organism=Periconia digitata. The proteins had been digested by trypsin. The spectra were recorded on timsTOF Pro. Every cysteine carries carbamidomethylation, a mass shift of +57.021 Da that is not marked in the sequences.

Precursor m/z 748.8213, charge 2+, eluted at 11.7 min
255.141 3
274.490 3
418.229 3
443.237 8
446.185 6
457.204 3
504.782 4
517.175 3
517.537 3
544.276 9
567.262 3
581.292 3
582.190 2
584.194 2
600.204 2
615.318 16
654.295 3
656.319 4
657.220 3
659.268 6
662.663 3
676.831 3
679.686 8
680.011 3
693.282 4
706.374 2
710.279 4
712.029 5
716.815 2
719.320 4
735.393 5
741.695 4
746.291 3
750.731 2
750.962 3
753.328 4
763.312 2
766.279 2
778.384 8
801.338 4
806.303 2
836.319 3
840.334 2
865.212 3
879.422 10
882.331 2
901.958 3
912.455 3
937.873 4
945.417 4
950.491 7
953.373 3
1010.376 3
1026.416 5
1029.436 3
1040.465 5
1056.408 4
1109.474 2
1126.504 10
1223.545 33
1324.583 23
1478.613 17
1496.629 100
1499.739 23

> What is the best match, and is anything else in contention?
GDTPSCTYATPGNR - 99%

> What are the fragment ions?
- y11+, 1223.545
- y12+, 1324.583
- y6+, 615.318
- y10+, 1126.504
- y8+, 879.422
- y5+, 544.276
- y4+, 443.237
- y7+, 778.384
- y12-NH3++, 654.295
- b9+, 953.373
- b6-H2O+, 600.204
- y10-NH3+, 1109.474
- b8+, 882.331

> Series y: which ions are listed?
y4, y5, y6, y7, y8, y10, y11 and y12.